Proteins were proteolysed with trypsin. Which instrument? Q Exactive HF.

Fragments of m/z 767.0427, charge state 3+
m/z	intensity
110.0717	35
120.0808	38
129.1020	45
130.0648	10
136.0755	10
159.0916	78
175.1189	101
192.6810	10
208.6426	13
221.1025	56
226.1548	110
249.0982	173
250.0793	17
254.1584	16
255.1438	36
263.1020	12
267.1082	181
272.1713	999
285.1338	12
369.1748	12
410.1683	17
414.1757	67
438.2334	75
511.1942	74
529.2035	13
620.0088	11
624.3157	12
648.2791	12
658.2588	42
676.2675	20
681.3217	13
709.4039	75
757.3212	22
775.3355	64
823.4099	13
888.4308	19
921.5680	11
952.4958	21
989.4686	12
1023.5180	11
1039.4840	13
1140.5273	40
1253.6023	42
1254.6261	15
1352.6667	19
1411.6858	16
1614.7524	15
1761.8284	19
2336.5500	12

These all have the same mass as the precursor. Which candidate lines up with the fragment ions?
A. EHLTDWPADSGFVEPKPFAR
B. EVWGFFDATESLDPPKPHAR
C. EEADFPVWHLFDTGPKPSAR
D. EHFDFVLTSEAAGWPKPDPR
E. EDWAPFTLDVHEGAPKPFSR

Choose D, EHFDFVLTSEAAGWPKPDPR.

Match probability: 0.99
Assignments: imm(H) (110.07), imm(F) (120.08), imm(W) (159.09), y1 (175.12), int PK (226.15), b2-H2O (249.10), y2-H2O (254.16), y2-NH3 (255.14), int FD (263.10), b2 (267.11), y2 (272.17), int HF (285.13), int FDF (410.17), b3 (414.18), int PKPD (438.23), b4-H2O (511.19), b4 (529.20), a5 (648.28), b5-H2O (658.26), b5 (676.27), y6 (709.40), b6-H2O (757.32), b6 (775.34), b7 (888.43), y8 (952.50), b8 (989.47), y9 (1023.52), y13 (1411.69)